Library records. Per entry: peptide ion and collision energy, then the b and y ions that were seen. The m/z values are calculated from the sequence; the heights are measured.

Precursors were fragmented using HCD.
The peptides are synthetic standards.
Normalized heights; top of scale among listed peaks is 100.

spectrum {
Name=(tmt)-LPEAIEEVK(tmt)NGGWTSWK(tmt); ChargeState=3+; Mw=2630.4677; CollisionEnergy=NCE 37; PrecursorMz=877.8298
- 343.2543	100 "b1"
- 376.2757	30 "y1"
- 562.3550	12 "y2"
- 569.3496	10 "b3"
- 640.3867	9 "b4"
- 649.3871	14 "y3"
- 734.4448	7 "b9^2"
- 750.4348	12 "y4"
- 753.4708	6 "b5"
- 761.4326	7 "y9^2"
- 791.4662	3 "b10^2"
- 810.9667	8 "y10^2"
- 819.9770	3 "b11^2"
- 848.4877	3 "b12^2"
- 875.4880	7 "y11^2"
- 882.5134	7 "b6"
- 936.5141	4 "y5"
- 940.0093	8 "y12^2"
- 941.5273	3 "b13^2"
- 993.5355	6 "y6"
- 996.5514	5 "y13^2"
- 1011.5560	9 "b7"
- 1032.0699	10 "y14^2"
- 1050.5570	9 "y7"
- 1128.6069	3 "b16^2"
- 1145.1177	40 "y16^2"
- 1164.6000	9 "y8"
}

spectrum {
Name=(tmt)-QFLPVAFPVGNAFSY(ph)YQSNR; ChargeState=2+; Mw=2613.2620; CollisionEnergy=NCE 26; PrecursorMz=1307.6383
- 175.1190	7 "y1"
- 289.1619	2 "y2"
- 358.2288	21 "b1"
- 376.1939	5 "y3"
- 504.2525	3 "y4"
- 505.2972	31 "b2"
- 618.3813	100 "b3"
- 667.3158	4 "y5"
- 715.4340	3 "b4"
- 814.5024	20 "b5"
- 885.5396	23 "b6"
- 910.3455	3 "y6"
- 997.3775	5 "y7"
- 1032.6079	34 "b7"
- 1215.4830	5 "y9"
- 1228.7291	7 "b9"
- 1386.5474	5 "y11"
- 1470.8307	3 "b12"
- 1582.6686	15 "y13"
- 1729.7371	3 "y14"
- 1996.8953	5 "y17"
}

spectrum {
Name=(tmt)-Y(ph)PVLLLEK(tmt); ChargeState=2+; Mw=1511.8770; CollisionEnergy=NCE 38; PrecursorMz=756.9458
- 376.2757	58 "y1"
- 473.1999	100 "b1"
- 505.3183	31 "y2"
- 520.8495	2 "y7^2"
- 570.2526	5 "b2"
- 618.4024	33 "y3"
- 669.3210	20 "b3"
- 731.4865	31 "y4"
- 782.4051	27 "b4"
- 844.5705	18 "y5"
- 895.4892	20 "b5"
- 943.6389	3 "y6"
- 1008.5732	10 "b6"
- 1040.6917	52 "y7"
- 1137.6158	10 "b7"
}

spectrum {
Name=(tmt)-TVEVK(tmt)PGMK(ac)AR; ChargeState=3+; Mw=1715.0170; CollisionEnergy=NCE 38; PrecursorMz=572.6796
- 175.1190	74 "y1"
- 331.2179	30 "b1"
- 351.1918	3 "y6^2"
- 430.2863	18 "b2"
- 508.3312	100 "b5^2"
- 529.8207	21 "y7^2"
- 559.3289	39 "b3"
- 579.3549	44 "y8^2"
- 585.3683	22 "b7^2"
- 604.3235	7 "y5"
- 643.8762	24 "y9^2"
- 650.8886	24 "b8^2"
- 658.3973	16 "b4"
- 693.4105	36 "y10^2"
- 701.3763	82 "y6"
- 735.9413	27 "b9^2"
- 771.4599	36 "b10^2"
- 1058.6342	4 "y7"
}

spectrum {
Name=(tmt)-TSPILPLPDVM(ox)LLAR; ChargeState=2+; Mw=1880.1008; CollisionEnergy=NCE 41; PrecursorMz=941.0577
- 175.1190	53 "y1"
- 246.1561	10 "y2"
- 331.2179	85 "b1"
- 359.2401	9 "y3"
- 418.2499	100 "b2"
- 472.3242	17 "y4"
- 515.3027	11 "b3"
- 522.2995	10 "y9^2"
- 628.3867	97 "b4"
- 718.4280	11 "y6"
- 741.4708	86 "b5"
- 838.5236	6 "b6"
- 930.5077	2 "y8"
- 951.6076	23 "b7"
- 1140.6445	2 "y10"
- 1163.6874	6 "b9"
- 1262.7557	1 "b10"
}

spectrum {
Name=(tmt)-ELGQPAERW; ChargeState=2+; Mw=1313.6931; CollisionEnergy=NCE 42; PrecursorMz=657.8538
- 205.0972	7 "y1"
- 359.2128	49 "b1"
- 361.1983	17 "y2"
- 490.2408	2 "y3"
- 529.3184	44 "b3"
- 555.8089	4 "b8^2"
- 561.2780	2 "y4"
- 657.3769	100 "b4"
- 754.4297	6 "b5"
- 786.3893	3 "y6"
- 825.4668	11 "b6"
- 843.4108	13 "y7"
- 954.5094	15 "b7"
- 956.4948	29 "y8"
}

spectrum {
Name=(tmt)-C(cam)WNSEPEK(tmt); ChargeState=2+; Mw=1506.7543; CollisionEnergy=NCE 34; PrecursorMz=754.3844
- 376.2757	37 "y1"
- 390.2009	42 "b1"
- 505.3183	3 "y2"
- 576.2802	14 "b2"
- 602.3711	100 "y3"
- 690.3231	20 "b3"
- 731.4137	13 "y4"
- 777.3551	15 "b4"
- 818.4457	18 "y5"
- 906.3977	56 "b5"
- 932.4886	14 "y6"
- 1003.4505	1 "b6"
- 1118.5680	16 "y7"
- 1132.4930	8 "b7"
}

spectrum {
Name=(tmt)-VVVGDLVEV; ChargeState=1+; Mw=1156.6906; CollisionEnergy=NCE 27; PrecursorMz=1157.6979
- 329.2386	25 "b1"
- 428.3070	39 "b2"
- 527.3754	52 "b3"
- 584.3969	12 "b4"
- 699.4238	88 "b5"
- 730.3981	3 "y7"
- 812.5079	65 "b6"
- 829.4666	5 "y8"
- 911.5764	100 "b7"
- 1040.6189	65 "b8"
}

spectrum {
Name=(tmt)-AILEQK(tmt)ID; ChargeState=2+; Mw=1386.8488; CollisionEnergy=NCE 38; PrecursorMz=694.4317
- 301.2073	100 "b1"
- 414.2914	79 "b2"
- 527.3754	45 "b3"
- 571.3709	94 "b6^2"
- 604.3867	30 "y3"
- 627.9129	43 "b7^2"
- 656.4180	49 "b4"
- 732.4453	34 "y4"
- 784.4766	21 "b5"
- 861.4879	30 "y5"
- 974.5720	38 "y6"
- 1087.6560	23 "y7"
}

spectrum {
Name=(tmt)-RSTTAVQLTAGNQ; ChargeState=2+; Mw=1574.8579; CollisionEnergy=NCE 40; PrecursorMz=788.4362
- 147.0764	21 "y1"
- 261.1194	12 "y2"
- 318.1408	2 "y3"
- 386.2713	7 "b1"
- 389.1779	2 "y4"
- 423.2558	21 "b6^2"
- 487.2850	100 "b7^2"
- 543.8271	20 "b8^2"
- 594.3509	9 "b9^2"
- 629.8694	2 "b10^2"
- 658.3802	11 "b11^2"
- 675.3987	3 "b4"
- 746.4358	13 "b5"
- 845.5042	18 "b6"
- 973.5628	18 "b7"
- 1086.6469	2 "b8"
- 1187.6946	2 "b9"
- 1315.7532	1 "b11"
}

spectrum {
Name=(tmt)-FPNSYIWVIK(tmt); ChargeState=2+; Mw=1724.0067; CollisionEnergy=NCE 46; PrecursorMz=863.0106
- 376.2757	92 "y1"
- 377.2386	100 "b1"
- 444.2994	2 "y5^2"
- 474.2914	5 "b2"
- 489.3598	54 "y2"
- 588.3343	18 "b3"
- 588.4282	20 "y3"
- 675.3663	37 "b4"
- 774.5075	17 "y4"
- 838.4297	41 "b5"
- 887.5916	3 "y5"
- 951.5137	16 "b6"
- 1137.5930	3 "b7"
}

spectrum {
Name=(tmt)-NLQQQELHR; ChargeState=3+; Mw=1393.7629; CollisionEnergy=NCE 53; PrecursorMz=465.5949
- 156.5926	2 "y2^2"
- 175.1190	40 "y1"
- 312.1779	9 "y2"
- 344.2131	100 "b1"
- 425.2619	8 "y3"
- 457.2972	24 "b2"
- 554.3045	3 "y4"
- 585.3558	7 "b3"
- 682.3631	1 "y5"
}

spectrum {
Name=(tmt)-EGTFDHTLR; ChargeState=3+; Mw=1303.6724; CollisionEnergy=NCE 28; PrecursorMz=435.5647
- 175.1190	27 "y1"
- 263.6584	97 "y4^2"
- 288.2030	24 "y2"
- 321.1719	27 "y5^2"
- 359.2128	10 "b1"
- 389.2507	100 "y3"
- 394.7061	16 "y6^2"
- 416.2343	23 "b2"
- 445.2299	9 "y7^2"
- 458.7217	28 "b6^2"
- 473.7407	6 "y8^2"
- 509.2456	8 "b7^2"
- 517.2819	81 "b3"
- 526.3096	54 "y4"
- 565.7876	4 "b8^2"
- 641.3365	30 "y5"
- 664.3503	18 "b4"
- 779.3773	61 "b5"
- 788.4050	4 "y6"
- 946.4741	2 "y8"
}

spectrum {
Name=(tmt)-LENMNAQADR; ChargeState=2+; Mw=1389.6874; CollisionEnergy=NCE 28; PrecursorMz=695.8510
- 175.1190	100 "y1"
- 290.1459	4 "y2"
- 343.2543	27 "b1"
- 361.1830	5 "y3"
- 472.2969	27 "b2"
- 489.2416	3 "y4"
- 560.2787	4 "y5"
- 586.3398	12 "b3"
- 674.3217	11 "y6"
- 717.3802	14 "b4"
- 805.3621	5 "y7"
- 831.4232	13 "b5"
- 902.4603	13 "b6"
- 919.4050	19 "y8"
- 1030.5189	13 "b7"
- 1048.4476	22 "y9"
- 1101.5560	5 "b8"
- 1216.5830	48 "b9"
}